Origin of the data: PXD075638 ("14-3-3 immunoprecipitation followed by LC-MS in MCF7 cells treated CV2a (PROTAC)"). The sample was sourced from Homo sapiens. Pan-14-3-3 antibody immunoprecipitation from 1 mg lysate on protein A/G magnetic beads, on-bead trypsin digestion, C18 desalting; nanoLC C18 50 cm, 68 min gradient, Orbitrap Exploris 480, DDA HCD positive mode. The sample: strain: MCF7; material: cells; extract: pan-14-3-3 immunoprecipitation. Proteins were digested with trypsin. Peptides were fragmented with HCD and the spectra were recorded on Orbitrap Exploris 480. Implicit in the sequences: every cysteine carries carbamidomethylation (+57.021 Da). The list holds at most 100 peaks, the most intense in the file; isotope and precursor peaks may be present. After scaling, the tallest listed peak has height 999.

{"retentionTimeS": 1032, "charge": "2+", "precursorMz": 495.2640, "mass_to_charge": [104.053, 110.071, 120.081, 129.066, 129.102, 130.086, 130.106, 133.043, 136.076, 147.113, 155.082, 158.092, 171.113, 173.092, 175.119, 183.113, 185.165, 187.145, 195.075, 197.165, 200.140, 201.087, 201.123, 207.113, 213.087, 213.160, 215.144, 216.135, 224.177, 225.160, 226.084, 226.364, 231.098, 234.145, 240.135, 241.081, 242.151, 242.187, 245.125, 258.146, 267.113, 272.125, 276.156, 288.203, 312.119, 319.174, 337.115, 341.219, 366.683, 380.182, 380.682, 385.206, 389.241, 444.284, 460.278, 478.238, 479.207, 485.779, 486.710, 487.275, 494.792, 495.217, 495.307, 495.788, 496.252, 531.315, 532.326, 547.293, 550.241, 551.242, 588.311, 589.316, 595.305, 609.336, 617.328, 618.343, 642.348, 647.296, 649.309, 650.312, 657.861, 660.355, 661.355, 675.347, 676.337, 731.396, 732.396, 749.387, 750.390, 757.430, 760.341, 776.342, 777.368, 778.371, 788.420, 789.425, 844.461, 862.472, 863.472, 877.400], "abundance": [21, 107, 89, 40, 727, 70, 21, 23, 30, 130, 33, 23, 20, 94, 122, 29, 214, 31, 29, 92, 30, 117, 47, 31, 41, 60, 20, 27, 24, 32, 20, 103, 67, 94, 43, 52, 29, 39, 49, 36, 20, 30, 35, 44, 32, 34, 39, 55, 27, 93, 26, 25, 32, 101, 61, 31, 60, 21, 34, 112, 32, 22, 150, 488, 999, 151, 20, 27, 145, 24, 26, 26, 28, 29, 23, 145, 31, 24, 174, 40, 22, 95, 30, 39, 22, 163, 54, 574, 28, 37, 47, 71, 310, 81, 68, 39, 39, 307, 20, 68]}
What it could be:
1. VIQVACGSR (99%)
Molecular formula: C40H72N14O13S
Calculated monoisotopic mass: 988.5124 Da
Intensity explained: 20%
Cleavages seen: 6 of 8
Organism: Homo sapiens
Fragment matches: imm(C(cam)) at 133.043, y1-NH3+ at 158.092, y1+ at 175.119, a2+ at 185.165, b2+ at 213.160, y4-H2O++ at 231.098, y2-NH3+ at 245.125, y5-NH3++ at 267.113, y3+ at 319.174, b3+ at 341.219, y7-H2O++ at 380.182, y7-H2O++ M+1 at 380.682, y4+ at 479.207, y5+ at 550.241, y5+ M+1 at 551.242, y6+ at 649.309, y6+ M+1 at 650.312, y7-NH3+ at 760.341, y7+ at 777.368, y7+ M+1 at 778.371
Probable co-eluting peptide: EEAEAALEK/2 at m/z 495.24, with y1+ at 147.113, y2+ at 276.156, y3+ at 389.241, y4+ at 460.278, y5+ at 531.315, y6+ at 660.355, y7+ at 731.396